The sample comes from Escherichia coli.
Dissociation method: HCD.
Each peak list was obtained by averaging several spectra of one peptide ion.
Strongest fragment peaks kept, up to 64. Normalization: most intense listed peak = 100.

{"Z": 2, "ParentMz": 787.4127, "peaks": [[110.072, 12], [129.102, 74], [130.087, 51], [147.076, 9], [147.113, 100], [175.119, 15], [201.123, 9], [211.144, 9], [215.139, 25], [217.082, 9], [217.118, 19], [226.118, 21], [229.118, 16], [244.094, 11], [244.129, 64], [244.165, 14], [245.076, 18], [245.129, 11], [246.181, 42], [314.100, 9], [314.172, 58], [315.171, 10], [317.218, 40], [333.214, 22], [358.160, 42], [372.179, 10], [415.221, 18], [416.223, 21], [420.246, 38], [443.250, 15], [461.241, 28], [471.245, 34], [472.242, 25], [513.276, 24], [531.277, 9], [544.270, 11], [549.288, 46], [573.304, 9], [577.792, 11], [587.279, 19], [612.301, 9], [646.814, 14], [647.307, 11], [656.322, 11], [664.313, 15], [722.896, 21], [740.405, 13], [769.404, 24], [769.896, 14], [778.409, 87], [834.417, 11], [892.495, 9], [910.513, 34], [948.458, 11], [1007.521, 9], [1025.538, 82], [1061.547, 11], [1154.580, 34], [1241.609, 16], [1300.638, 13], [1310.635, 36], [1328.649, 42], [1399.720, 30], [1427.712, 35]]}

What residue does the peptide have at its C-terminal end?
Residue: lysine (K).

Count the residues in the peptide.
It has 14 residues.

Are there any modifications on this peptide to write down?
No, none to report.

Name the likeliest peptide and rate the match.
- ENLRLNGIDESSVK, probability 0.99

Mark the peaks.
[(147.11, "y1"), (246.18, "y2"), (333.21, "y3"), (420.25, "y4"), (549.29, "y5"), (664.31, "y6"), (834.42, "y8"), (948.46, "y9"), (1061.55, "y10"), (531.28, "y10²⁺"), (722.90, "y13²⁺"), (244.09, "b2"), (513.28, "b4"), (740.41, "b6"), (910.51, "b8"), (1025.54, "b9"), (1154.58, "b10"), (577.79, "b10²⁺"), (1241.61, "b11"), (1328.65, "b12"), (1427.71, "b13"), (129.10, "y1-H2O"), (130.09, "y1-NH3"), (892.50, "b8-H2O"), (1007.52, "b9-H2O"), (612.30, "b11-H2O²⁺"), (1310.64, "b12-H2O"), (1300.64, "a12"), (1399.72, "a13"), (778.41, "prec-H2O²⁺"), (201.12, "int ID-CO"), (217.08, "int ES"), (229.12, "int ID"), (245.08, "int DE"), (358.16, "int IDE")]

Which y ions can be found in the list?
y1, y2, y3, y4, y5, y6, y8, y9, y10 and y13.

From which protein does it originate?
Ribosomal RNA large subunit methyltransferase G (rlmG, P42596), residues 82 to 95.

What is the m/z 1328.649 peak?
At m/z 1328.649: b12, corresponding to the first 12 residues (ENLRLNGIDESS), charge 1+.